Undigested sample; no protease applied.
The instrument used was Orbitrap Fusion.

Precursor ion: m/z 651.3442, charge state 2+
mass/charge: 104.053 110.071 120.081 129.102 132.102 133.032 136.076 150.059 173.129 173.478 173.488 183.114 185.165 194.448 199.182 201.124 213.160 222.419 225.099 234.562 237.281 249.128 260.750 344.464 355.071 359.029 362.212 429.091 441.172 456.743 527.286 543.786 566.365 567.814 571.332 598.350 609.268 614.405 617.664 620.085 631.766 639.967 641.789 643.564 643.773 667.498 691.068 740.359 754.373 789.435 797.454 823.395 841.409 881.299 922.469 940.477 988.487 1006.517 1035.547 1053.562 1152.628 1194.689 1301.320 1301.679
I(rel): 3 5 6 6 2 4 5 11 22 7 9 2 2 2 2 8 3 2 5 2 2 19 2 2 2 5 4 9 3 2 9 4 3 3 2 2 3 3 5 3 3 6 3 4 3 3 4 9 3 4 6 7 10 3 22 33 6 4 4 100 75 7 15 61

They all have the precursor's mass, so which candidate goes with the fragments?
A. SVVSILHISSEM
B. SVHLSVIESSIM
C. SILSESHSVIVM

SILSESHSVIVM, option C.

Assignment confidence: 0.99
Marked peaks: imm M (104.053), imm H (110.071), y1+ (150.059), a2+ (173.129), b2-H2O+ (183.114), internal VI-CO (185.165), b2+ (201.124), internal VI (213.160), internal SH (225.099), y2+ (249.128), y3+ (362.212), internal SESH (441.172), b10++ (527.286), b11-H2O++ (567.814), b7+ (754.373), b8-H2O+ (823.395), b8+ (841.409), b9-H2O+ (922.469), b9+ (940.477), y9+ (988.487), b10-H2O+ (1035.547), b10+ (1053.562), b11+ (1152.628), precursor+ (1301.679)